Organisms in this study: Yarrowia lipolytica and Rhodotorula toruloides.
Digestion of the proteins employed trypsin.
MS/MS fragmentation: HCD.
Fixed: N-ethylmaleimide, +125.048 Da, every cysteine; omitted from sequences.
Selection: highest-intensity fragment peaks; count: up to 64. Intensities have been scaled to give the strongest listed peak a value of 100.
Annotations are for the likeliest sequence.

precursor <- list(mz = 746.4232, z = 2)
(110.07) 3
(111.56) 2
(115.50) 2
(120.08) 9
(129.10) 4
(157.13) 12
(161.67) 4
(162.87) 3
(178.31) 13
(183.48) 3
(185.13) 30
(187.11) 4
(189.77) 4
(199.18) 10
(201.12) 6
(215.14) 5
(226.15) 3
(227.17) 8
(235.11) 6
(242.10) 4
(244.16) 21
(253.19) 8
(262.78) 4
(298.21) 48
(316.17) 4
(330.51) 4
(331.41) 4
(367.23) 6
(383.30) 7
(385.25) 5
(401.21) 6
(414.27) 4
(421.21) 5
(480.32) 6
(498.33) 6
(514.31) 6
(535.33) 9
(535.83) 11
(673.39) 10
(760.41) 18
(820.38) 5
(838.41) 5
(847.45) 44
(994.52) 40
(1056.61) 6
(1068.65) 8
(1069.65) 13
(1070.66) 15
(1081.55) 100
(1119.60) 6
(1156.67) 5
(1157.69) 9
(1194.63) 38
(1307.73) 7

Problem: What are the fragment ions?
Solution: 1081.55 y11; 298.21 b3; 847.45 y9; 994.52 y10; 1194.63 y12; 185.13 b2; 244.16 y2; 760.41 y8; 157.13 a2; 673.39 y7; 199.18 int. LL-CO; 120.08 imm. F; 227.17 int. LL; 1307.73 y13; 480.32 b5-H2O; 201.12 int. LS; 498.33 b5; 235.11 int. SF; 385.25 int. ALLS; 414.27 y4; 129.10 y1-H2O; 226.15 y2-H2O

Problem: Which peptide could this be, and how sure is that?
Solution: LALLSFSSGTTGLPK
Match probability: 99%